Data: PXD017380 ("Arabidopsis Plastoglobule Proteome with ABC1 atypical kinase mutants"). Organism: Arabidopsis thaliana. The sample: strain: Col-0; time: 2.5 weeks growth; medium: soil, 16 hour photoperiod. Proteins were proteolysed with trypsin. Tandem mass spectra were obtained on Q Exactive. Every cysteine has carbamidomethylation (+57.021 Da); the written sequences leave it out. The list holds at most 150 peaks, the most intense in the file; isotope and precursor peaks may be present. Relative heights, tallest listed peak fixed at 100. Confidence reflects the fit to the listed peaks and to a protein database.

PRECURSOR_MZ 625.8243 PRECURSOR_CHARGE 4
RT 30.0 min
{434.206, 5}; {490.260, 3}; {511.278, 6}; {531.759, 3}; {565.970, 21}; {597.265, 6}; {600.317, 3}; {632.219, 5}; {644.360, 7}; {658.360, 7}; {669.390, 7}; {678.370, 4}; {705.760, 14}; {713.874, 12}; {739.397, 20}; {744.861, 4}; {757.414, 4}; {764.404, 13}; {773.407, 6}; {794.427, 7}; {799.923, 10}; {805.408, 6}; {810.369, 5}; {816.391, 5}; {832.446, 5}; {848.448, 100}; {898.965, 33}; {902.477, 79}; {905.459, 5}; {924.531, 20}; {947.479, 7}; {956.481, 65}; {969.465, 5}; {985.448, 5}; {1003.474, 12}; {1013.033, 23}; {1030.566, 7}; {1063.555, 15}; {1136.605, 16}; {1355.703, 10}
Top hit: SVSTTLDTPATASTHKPFPAEVSR (0.99)
Modifications: none
Monoisotopic mass: 2499.2605 Da
Precursor mass error: +3.0 ppm
Share of listed intensity explained: 70%
Backbone bonds with an ion: 14 of 23
Residues the ladder does not order: S1-T4, S13-H15, P19-A20, E21-R24
Annotated peaks: 490.260: y4; 658.360: y6 +PA; 902.477: y8 +PF; 1030.566: y9 +K; 1355.703: y12 +STH; 678.370: y12(2+); 713.874: y13(2+) +A; 764.404: y14(2+) +T; 799.923: y15(2+) +A; 565.970: y16(3+) +P; 898.965: y17(2+) +T; 956.481: y18(2+) +D; 1013.033: y19(2+) +L; 1063.555: y20(2+) +T; 805.408: b8; 848.448: b17(2+); 947.479: y18-H2O(2+)